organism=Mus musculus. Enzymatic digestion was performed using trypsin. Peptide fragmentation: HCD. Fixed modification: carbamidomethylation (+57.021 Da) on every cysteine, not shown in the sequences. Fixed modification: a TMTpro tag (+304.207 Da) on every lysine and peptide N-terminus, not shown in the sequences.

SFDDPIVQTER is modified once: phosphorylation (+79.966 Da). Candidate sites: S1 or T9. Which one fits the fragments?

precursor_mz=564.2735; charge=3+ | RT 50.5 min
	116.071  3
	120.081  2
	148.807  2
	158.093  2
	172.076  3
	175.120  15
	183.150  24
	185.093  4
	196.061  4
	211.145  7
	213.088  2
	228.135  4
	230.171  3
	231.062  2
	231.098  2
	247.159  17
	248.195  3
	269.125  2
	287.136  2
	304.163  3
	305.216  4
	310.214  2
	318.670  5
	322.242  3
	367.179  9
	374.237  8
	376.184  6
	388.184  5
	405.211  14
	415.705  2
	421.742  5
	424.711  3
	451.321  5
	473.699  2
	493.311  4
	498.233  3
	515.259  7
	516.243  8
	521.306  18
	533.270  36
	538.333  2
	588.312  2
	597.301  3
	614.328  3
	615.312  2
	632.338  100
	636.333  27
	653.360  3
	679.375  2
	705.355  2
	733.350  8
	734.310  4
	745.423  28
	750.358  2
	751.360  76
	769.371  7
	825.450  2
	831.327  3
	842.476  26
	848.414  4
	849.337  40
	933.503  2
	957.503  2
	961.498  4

So it is S1: S(+79.97)FDDPIVQTER. Modification at S1 explains y4 at 533.270, y5 at 632.338 and b4 at 849.337; modification at T9 does not.

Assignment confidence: secure, 99%
Ion assignments: 175.120 is y1, 304.163 is y2, 405.211 is y3, 533.270 is y4, 632.338 is y5, 745.423 is y6, 842.476 is y7, 421.742 is y7^2+, 957.503 is y8, 734.310 is b3, 849.337 is b4, 158.093 is y1-NH3, 287.136 is y2-NH3, 388.184 is y3-NH3, 515.259 is y4-H2O, 516.243 is y4-NH3, 614.328 is y5-H2O, 615.312 is y5-NH3, 825.450 is y7-NH3, 521.306 is b2-H3PO4, 636.333 is b3-H3PO4, 751.360 is b4-H3PO4, 831.327 is b4-H2O, 848.414 is b5-H3PO4, 961.498 is b6-H3PO4, 183.150 is PI-CO internal, 185.093 is DP-CO internal, 211.145 is PI internal, 213.088 is DP internal, 228.135 is VQ internal, 231.062 is DD internal, 231.098 is TE internal, 310.214 is PIV internal, 120.081 is immonium F, 305.216 is tag ion